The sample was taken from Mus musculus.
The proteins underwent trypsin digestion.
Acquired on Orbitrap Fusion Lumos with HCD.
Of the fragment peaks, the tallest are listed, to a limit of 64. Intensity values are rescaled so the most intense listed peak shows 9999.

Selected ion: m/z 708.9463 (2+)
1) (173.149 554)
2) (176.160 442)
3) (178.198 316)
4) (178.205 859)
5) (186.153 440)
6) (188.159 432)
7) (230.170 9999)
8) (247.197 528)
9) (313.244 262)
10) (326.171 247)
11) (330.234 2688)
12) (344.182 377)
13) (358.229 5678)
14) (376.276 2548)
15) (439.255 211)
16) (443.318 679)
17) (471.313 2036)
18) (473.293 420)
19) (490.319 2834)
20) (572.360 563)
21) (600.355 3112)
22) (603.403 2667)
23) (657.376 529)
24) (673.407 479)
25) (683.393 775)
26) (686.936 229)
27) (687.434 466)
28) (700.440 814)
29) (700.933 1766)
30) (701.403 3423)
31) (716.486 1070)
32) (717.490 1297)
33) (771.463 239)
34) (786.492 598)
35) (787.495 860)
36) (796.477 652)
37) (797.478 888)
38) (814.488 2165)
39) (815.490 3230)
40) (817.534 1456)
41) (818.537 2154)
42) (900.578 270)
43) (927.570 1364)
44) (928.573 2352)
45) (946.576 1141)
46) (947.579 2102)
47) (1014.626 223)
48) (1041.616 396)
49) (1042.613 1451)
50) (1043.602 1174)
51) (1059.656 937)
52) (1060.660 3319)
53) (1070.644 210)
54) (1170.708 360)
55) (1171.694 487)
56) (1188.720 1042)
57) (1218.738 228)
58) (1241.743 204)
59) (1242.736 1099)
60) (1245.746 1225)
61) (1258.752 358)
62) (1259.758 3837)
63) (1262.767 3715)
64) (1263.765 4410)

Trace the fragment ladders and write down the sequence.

Precursor (2+) at m/z 708.9463: neutral mass 1415.878 Da.

y ions read from the C-terminal end; the starting point is water plus a proton (19.018):
y1 376.276: +357.258 = K(+229.16)
y2 490.319: +114.043 = N
y3 603.403: +113.084 = L/I
y4 716.486: +113.083 = L/I
y5 817.534: +101.048 = T
y6 946.576: +129.042 = E
y7 1059.656: +113.080 = L/I
From the end of the y ladder to the whole peptide (MH+): 357.23 = Q with the terminal +229.16

With a proton (1.007) as the starting point, the b ladder from the N-terminus reads:
b1 358.229: +357.222 = Q with the terminal +229.16
b2 471.313: +113.084 = L/I
b3 600.355: +129.042 = E
b4 701.403: +101.048 = T
b5 814.488: +113.085 = L/I
b6 927.570: +113.082 = L/I
b7 1041.616: +114.046 = N
Whole peptide (MH+, less water) minus the last b ion: 357.26 = K(+229.16)

Matched to [TMT6plex]-QLETILNK[TMT6plex], 1415.875 Da calc. Telling L from I takes more than these masses.

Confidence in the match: 99%
Explained peaks:
intact tag	230.17
b1	358.23
b4	701.40
b3	600.36
y2	490.32
a1	330.23
y3	603.40
y1	376.28
y6-H2O	928.57
b5	814.49
b2	471.31
y5	817.53
b6	927.57
y6	946.58
y4	716.49
y7	1059.66
b4-H2O	683.39
a2	443.32
b5-H2O	796.48
a5	786.49
a3	572.36
a4	673.41
y2-NH3	473.29
b7	1041.62
LET internal	344.18
LET-H2O internal	326.17